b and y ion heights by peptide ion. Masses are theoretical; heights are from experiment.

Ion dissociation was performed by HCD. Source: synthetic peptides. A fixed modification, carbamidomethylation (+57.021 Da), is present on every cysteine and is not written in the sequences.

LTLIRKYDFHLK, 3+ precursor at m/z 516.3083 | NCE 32
147.113	10	y1+
215.139	13	b2+
260.197	15	y2+
397.256	5	y3+
411.711	1	y6++
502.300	2	b8++
544.324	22	y4+
553.809	3	y8++
610.351	20	y9++
644.364	38	b10++
659.351	5	y5+
666.893	73	y10++
700.906	4	b11++
717.417	100	y11++
725.503	2	b6+
822.414	3	y6+
950.509	3	y7+
1003.594	2	b8+
1150.662	1	b9+

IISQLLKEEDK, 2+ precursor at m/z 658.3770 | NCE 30
147.113	35	y1+
227.175	37	b2+
262.140	16	y2+
314.207	2	b3+
391.182	3	y3+
442.266	15	b4+
520.225	12	y4+
545.293	70	y9++
555.350	12	b5+
601.835	41	y10++
648.320	24	y5+
761.404	26	y6+
874.488	20	y7+
925.572	3	b8+
1002.547	10	y8+
1089.579	100	y9+
1169.641	23	b10+

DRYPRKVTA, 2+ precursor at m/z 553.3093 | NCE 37
191.103	20	y2+
408.727	12	b6++
495.796	100	y8++
671.420	13	y6+
688.353	11	b5+
834.483	39	y7+

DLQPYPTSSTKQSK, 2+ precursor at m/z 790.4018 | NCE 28
147.113	3	y1+
229.118	46	b2+
234.145	7	y2+
357.177	43	b3+
362.203	5	y3+
454.230	10	b4+
482.259	35	y9++
490.298	3	y4+
563.791	8	y10++
591.346	3	y5+
612.317	100	y11++
617.293	6	b5+
673.833	1	b12++
676.346	10	y12++
678.378	4	y6+
717.349	1	b13++
732.888	5	y13++
765.410	7	y7+
815.393	1	b7+
866.458	4	y8+
963.511	83	y9+
1126.574	8	y10+
1223.627	99	y11+
1346.659	1	b12+

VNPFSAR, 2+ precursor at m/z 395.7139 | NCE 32
175.119	14	y1+
214.119	15	b2+
240.632	1	y4++
246.156	3	y2+
289.158	35	y5++
333.188	33	y3+
346.180	1	y6++
480.257	43	y4+
577.309	100	y5+
691.352	5	y6+

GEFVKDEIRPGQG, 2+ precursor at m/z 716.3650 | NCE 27
187.071	17	b2+
204.098	2	y2+
261.119	1	y3+
334.140	97	b3+
358.172	33	y4+
433.208	22	b4+
500.265	46	y9++
514.273	29	y5+
537.783	1	b9++
549.799	27	y10++
561.303	3	b5+
586.309	1	b10++
614.820	3	b11++
623.333	52	y11++
627.357	29	y6+
676.330	12	b6+
678.849	8	b12++
687.854	5	y12++
756.400	27	y7+
805.373	12	b7+
871.427	100	y8+
918.457	8	b8+
999.522	89	y9+
1074.558	21	b9+
1098.590	19	y10+
1245.659	5	y11+

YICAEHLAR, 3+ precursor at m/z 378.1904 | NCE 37
175.119	89	y1+
246.156	65	y2+
248.653	54	y4++
277.155	3	b2+
313.174	4	y5++
348.693	10	y6++
359.240	93	y3+
428.708	12	y7++
437.185	1	b3+
496.299	100	y4+
625.342	58	y5+
696.379	60	y6+
856.409	27	y7+

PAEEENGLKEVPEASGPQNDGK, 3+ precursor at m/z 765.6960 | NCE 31
147.113	3	y1+
169.097	30	b2+
204.134	17	y2+
298.140	31	b3+
319.161	8	y3+
329.661	3	y6++
358.172	2	y7++
401.688	1	y8++
427.182	12	b4+
433.204	9	y4+
484.738	1	b9++
549.259	51	b10++
550.254	59	y11++
556.225	9	b5+
561.263	2	y5+
598.793	19	b11++
599.789	7	y12++
647.320	2	b12++
658.315	17	y6+
670.268	6	b6+
711.841	2	b13++
715.337	23	y7+
727.289	6	b7+
728.357	3	y14++
747.360	2	b14++
802.369	27	y8+
819.386	1	b16++
840.373	14	b8+
870.432	3	y17++
873.406	28	y9+
934.953	4	y18++
968.468	6	b9+
999.474	4	y19++
1002.449	13	y10+
1063.995	7	y20++
1097.511	13	b10+
1099.501	100	y11+
1099.514	100	y21++
1196.579	19	b11+
1198.570	9	y12+
1327.612	4	y13+
1422.675	1	b13+
1455.707	2	y14+

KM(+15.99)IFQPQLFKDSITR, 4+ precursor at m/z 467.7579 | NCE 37
175.119	26	y1+
195.114	9	b3++
268.649	2	b4++
276.138	25	b2+
276.167	35	y2+
332.678	1	b5++
360.206	20	y6++
389.222	48	b3+
402.228	7	y10+++
433.740	17	y7++
476.283	83	y4+
490.282	10	y8++
536.290	38	b4+
554.311	15	y9++
565.304	2	b14+++
591.310	100	y5+
602.838	18	y10++
664.349	11	b5+
719.405	57	y6+
761.401	3	b6+
866.473	56	y7+
979.557	33	y8+
1107.616	8	y9+

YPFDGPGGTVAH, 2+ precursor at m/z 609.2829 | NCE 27
156.077	41	y1+
227.114	14	y2+
261.123	18	b2+
319.666	1	y7++
326.182	2	y3+
348.177	2	y8++
408.192	6	b3+
427.230	2	y4+
479.225	5	y10++
484.251	3	y5+
523.219	15	b4+
527.751	100	y11++
541.273	3	y6+
580.240	5	b5+
638.326	17	y7+
695.347	28	y8+
734.314	1	b7+
791.336	1	b8+
810.374	27	y9+
892.384	3	b9+
957.442	30	y10+
991.452	5	b10+
1054.495	5	y11+
1062.489	13	b11+

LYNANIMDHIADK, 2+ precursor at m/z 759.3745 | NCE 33
147.113	26	y1+
262.140	31	y2+
277.155	73	b2+
333.177	53	y3+
391.198	62	b3+
446.261	24	y4+
462.235	17	b4+
471.739	3	y8++
528.761	5	y9++
564.279	10	y10++
576.278	15	b5+
583.320	62	y5+
621.301	34	y11++
686.322	3	b12++
689.362	11	b6+
698.347	38	y6+
702.832	23	y12++
820.402	2	b7+
829.387	100	y7+
935.429	3	b8+
942.471	48	y8+
1056.514	66	y9+
1072.488	15	b9+
1127.551	52	y10+
1185.572	9	b10+
1241.594	75	y11+
1256.609	5	b11+
1371.636	5	b12+
1404.658	8	y12+